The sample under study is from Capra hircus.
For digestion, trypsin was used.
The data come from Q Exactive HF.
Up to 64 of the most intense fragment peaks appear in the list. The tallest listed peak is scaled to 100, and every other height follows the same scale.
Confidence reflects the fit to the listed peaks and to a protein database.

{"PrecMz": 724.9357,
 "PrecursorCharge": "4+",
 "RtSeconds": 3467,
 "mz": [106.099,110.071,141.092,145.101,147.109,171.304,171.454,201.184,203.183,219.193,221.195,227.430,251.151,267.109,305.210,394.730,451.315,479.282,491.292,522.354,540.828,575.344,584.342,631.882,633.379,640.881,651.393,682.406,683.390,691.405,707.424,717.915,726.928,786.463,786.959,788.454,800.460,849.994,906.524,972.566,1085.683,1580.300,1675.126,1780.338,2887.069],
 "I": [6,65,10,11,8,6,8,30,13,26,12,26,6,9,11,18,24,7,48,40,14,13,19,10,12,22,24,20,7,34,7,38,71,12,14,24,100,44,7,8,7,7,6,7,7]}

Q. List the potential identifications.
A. [+304.2054]-EK[+304.2054]DVSLTAFVLIALHEAK[+304.2054]
Conf.: almost certain

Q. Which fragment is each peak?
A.
H immonium	110.071
LH internal	251.151
HE internal	267.109
intact tag	305.210
y4(2+)	394.730
y1	451.315
b3(2+)	491.292
y2	522.354
b4(2+)	540.828
b5-H2O(2+)	575.344
b5(2+)	584.342
b6-H2O(2+)	631.882
y3-H2O	633.379
b6(2+)	640.881
y3	651.393
b7-H2O(2+)	682.406
b7(2+)	691.405
b8-H2O(2+)	717.915
b8(2+)	726.928
y4	788.454
b9(2+)	800.460
b10(2+)	849.994
b11(2+)	906.524
y6	972.566

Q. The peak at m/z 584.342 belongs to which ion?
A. What appears at m/z 584.342 is b5(2+), namely the first 5 residues (EKDVS), charge 2+.

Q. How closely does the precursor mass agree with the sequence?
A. -2.2 ppm, based on a calculated m/z of 724.9373.

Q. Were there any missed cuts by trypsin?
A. 1 (after K2).

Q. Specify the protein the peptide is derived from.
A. Complement C3 (C3, Q2UVX4, Bos taurus), residues 1137 to 1154 (other genes whose proteins hold it: 12).